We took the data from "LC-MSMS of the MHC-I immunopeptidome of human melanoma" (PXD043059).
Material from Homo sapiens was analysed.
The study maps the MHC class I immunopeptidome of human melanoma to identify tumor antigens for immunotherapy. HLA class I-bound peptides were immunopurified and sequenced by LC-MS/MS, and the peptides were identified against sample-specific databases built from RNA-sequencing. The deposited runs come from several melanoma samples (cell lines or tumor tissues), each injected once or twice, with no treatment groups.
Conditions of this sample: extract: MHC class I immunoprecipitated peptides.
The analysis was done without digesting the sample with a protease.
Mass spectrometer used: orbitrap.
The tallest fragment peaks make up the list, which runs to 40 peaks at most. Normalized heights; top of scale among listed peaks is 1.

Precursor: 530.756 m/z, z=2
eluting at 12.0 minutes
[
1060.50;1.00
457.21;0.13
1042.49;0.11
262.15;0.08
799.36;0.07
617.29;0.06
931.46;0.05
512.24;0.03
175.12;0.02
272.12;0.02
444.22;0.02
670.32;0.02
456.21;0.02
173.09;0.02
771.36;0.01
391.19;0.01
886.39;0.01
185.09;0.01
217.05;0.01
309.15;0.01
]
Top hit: EASRPEESR
ID confidence: 99%
Could also be: none
Modifications: none
Chemical formula: C41H69N15O18
Explained intensity: 80%
Bond coverage: 5 of 8
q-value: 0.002
Protein: ARF GTPase-activating protein GIT2 (GIT2, Q14161)
Organism: Homo sapiens
Matched peaks:
| m/z | ion |
|---|---|
| 173.09 | a2 |
| 175.12 | y1 |
| 262.15 | y2 |
| 309.15 | y5^2+ |
| 391.19 | y3 |
| 444.22 | b4 |
| 617.29 | y5 |
| 670.32 | b6 |
| 799.36 | b7 |
| 886.39 | b8 |
| 931.46 | y8 |
| 1060.50 | p |